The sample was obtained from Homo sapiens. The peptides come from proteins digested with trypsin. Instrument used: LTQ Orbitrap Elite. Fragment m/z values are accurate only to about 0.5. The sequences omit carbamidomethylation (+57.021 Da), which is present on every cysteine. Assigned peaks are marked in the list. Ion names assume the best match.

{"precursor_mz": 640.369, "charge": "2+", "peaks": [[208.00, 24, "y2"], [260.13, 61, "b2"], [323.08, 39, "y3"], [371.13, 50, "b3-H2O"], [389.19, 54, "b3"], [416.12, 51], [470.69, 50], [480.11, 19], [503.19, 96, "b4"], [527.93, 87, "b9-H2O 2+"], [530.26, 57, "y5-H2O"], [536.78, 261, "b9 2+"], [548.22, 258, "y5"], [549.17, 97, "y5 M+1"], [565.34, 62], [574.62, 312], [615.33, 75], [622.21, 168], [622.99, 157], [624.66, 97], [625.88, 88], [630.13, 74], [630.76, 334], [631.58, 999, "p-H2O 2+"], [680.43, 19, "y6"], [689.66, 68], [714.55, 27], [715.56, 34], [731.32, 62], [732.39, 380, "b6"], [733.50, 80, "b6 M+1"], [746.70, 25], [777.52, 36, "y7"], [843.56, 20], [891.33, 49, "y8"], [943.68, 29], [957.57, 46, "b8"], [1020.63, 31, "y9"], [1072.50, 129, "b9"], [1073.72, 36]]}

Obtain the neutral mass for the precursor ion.
Neutral mass: 1278.723 Da; formula: (m/z − 1.00728) × 2.

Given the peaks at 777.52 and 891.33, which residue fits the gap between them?
gap=113.81; residue=asparagine (N); residue mass=114.04

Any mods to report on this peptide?
Yes. Reportable: a heavy SILAC label on R1, a SILAC label on K6 and a SILAC label on K11.

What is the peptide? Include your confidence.
R(+6.02)PENPK(+4.03)PQDGK(+4.03)
Match confidence: confident

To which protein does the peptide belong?
Y-box-binding protein 1 (YBX1, P67809), residues 291 to 301.

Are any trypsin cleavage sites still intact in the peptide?
It has none.